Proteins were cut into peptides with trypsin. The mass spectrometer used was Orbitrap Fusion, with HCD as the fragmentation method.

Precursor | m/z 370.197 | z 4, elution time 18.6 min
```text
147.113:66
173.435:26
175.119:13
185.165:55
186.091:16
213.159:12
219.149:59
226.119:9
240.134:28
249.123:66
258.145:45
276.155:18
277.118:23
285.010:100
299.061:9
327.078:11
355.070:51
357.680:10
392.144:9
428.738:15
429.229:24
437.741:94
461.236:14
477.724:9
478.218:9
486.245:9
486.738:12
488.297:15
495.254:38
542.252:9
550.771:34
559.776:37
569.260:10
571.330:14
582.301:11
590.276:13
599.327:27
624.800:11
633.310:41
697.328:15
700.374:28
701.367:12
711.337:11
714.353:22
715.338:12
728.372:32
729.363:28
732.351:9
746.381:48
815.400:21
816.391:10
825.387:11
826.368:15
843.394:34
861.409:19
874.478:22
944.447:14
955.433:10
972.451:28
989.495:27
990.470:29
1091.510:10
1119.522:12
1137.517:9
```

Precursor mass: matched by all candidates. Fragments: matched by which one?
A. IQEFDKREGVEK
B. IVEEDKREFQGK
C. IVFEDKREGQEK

IVFEDKREGQEK, option C. Matching b and y ions: 2 for A, 6 for B and 12 for C.

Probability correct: 99%
Interpreted peaks: 147.113 y(1) | 276.155 y(2) | 461.236 y(4) | 590.276 y(5) | 746.381 y(6) | 874.478 y(7) | 437.741 y(7)(2+) | 989.495 y(8) | 495.254 y(8)(2+) | 559.776 y(9)(2+) | 633.310 y(10)(2+) | 213.159 b(2) | 258.145 y(2)-H2O | 728.372 y(6)-H2O | 428.738 y(7)-H2O(2+) | 429.229 y(7)-NH3(2+) | 486.245 y(8)-H2O(2+) | 486.738 y(8)-NH3(2+) | 550.771 y(9)-H2O(2+) | 624.800 y(10)-NH3(2+) | 185.165 a(2) | 249.123 internal-FE-CO | 277.118 internal-FE | 392.144 internal-FED